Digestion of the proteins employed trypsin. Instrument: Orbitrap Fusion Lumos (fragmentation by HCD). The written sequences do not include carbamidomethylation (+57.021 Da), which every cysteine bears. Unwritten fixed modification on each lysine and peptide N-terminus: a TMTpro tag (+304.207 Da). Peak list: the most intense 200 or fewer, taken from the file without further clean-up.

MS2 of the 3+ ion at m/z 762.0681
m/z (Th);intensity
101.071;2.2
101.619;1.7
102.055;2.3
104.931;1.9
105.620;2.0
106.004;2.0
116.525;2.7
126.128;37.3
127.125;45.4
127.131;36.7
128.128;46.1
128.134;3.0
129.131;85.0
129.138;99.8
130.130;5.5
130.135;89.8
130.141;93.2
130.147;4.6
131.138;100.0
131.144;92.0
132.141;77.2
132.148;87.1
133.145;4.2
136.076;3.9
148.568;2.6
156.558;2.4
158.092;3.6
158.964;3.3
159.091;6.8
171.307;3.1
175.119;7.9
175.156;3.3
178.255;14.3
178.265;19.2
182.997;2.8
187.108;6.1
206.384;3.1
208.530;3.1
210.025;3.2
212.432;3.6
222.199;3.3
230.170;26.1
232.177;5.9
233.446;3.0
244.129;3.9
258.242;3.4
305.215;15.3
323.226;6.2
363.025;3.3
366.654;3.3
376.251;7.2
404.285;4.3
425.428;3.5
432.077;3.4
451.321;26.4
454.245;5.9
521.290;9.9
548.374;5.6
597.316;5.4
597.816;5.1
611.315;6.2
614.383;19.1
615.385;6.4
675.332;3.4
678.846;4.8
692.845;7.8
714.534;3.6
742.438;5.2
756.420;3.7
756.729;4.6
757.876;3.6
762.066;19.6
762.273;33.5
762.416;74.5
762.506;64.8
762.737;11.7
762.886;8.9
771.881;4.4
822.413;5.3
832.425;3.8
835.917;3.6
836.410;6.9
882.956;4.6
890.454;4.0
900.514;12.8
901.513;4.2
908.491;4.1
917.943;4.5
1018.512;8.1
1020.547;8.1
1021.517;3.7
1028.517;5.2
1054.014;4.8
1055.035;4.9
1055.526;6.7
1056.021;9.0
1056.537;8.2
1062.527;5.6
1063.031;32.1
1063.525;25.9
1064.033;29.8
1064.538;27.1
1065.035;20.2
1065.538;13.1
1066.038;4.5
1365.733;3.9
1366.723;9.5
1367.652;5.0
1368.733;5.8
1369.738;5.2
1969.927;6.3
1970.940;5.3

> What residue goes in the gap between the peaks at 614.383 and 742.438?
Spacing 128.055 -> glutamine (Q), residue mass 128.059.

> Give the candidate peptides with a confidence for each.
TDRTEQWYGTQYK [0.99]

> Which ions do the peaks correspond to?
131.138 is reporter ion, 129.138 is reporter ion, 130.141 is reporter ion, 131.144 is reporter ion, 130.135 is reporter ion, 132.148 is reporter ion, 129.131 is reporter ion, 132.141 is reporter ion, 128.128 is reporter ion, 127.125 is reporter ion, 126.128 is reporter ion, 127.131 is reporter ion, 451.321 is y(1), 762.066 is parent+++, 614.383 is y(2), 305.215 is intact tag, 900.514 is y(5), 521.290 is b(2), 1018.512 is b(6)-NH3, 692.845 is b(8)++, 159.091 is immonium W, 615.385 is y(2) isotope, 611.315 is b(7)++, 454.245 is b(5)++, 130.130 is reporter ion, 742.438 is y(3), 1367.652 is b(8)-NH3, 130.147 is reporter ion, 771.881 is b(10)++, 901.513 is y(5) isotope, 133.145 is reporter ion, 890.454 is b(5)-NH3, 136.076 is immonium Y, 835.917 is b(11)++, 128.134 is reporter ion, 102.055 is immonium E, 101.071 is immonium Q

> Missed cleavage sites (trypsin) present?
1 skipped, after R3.

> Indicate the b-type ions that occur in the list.
b2, b5, b7, b8, b10 and b11.

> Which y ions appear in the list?
y1, y2, y3 and y5.